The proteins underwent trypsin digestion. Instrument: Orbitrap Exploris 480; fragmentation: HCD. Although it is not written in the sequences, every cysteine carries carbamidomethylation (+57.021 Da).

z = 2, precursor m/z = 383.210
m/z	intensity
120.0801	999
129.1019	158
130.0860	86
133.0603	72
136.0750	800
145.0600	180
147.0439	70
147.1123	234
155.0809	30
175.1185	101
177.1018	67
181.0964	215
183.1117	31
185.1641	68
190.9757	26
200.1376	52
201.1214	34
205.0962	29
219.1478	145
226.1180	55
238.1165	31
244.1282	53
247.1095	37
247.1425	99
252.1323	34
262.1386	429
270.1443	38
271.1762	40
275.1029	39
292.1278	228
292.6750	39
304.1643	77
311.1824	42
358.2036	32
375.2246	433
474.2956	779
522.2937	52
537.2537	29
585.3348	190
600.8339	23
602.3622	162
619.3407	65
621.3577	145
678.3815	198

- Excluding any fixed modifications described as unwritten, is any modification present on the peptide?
  Modifications to report: none.

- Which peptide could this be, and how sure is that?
  SGFVIDK 0.99

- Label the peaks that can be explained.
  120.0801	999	imm. F
129.1019	158	y1-H2O
130.0860	86	y1-NH3
133.0603	72	?
136.0750	800	?
145.0600	180	b2
147.0439	70	?
147.1123	234	y1
155.0809	30	?
175.1185	101	?
177.1018	67	internal GF-CO
181.0964	215	?
183.1117	31	?
185.1641	68	?
190.9757	26	?
200.1376	52	?
201.1214	34	?
205.0962	29	internal GF
219.1478	145	internal FV-CO
226.1180	55	?
238.1165	31	?
244.1282	53	y2-H2O
247.1095	37	?
247.1425	99	internal FV
252.1323	34	?
262.1386	429	y2
270.1443	38	?
271.1762	40	?
275.1029	39	?
292.1278	228	b3
292.6750	39	?
304.1643	77	internal GFV
311.1824	42	y5++
358.2036	32	?
375.2246	433	y3
474.2956	779	?
522.2937	52	?
537.2537	29	?
585.3348	190	?
600.8339	23	?
602.3622	162	?
619.3407	65	?
621.3577	145	y5
678.3815	198	y6

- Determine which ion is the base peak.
  m/z 120.0801 is identified as imm. F, representing the immonium ion of phenylalanine.

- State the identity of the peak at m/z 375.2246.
  The peak at m/z 375.2246 is y3: the last 3 residues (IDK), charge 1+.

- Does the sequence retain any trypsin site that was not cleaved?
  None present.